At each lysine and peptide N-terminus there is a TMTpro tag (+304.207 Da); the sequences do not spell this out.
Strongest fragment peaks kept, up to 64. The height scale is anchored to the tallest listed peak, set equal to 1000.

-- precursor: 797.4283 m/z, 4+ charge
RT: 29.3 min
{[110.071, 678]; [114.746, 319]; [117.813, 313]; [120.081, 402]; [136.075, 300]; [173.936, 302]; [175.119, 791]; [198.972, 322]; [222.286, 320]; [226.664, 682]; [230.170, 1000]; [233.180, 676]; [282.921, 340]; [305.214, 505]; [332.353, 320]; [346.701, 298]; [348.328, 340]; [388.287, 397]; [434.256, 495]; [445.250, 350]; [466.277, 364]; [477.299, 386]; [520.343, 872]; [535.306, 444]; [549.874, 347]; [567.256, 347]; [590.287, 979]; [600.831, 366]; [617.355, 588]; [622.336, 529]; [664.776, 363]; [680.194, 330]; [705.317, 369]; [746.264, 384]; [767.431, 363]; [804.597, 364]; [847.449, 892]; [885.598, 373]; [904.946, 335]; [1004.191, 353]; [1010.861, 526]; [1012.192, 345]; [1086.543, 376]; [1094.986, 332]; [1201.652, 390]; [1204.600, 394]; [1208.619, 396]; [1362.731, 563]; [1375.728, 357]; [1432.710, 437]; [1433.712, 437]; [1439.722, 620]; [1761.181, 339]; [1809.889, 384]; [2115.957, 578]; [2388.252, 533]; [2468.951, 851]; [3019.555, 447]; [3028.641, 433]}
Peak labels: y1 = 175.119; y5 = 590.287; y6 = 705.317; y10 = 1362.731; y14^2+ = 904.946; b1 = 434.256; b2 = 535.306; b3 = 622.336; b5 = 847.449; whole tag = 305.214
Match: ETSPQVKGEEMPAGKDQEASR, fairly confident
Mods: only the fixed ones
Precursor mass error: +1.0 ppm
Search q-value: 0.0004
From protein: RNA exonuclease 4 (REXO4, Q9GZR2)
Neutral mass: 3185.684 Da

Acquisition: Organism(s): Homo sapiens. Sample details: strain: LNCaP; material: nuclear lysate. Proteolytic enzyme: trypsin. Fragmentation was carried out by HCD, with Orbitrap Exploris 480 as the instrument.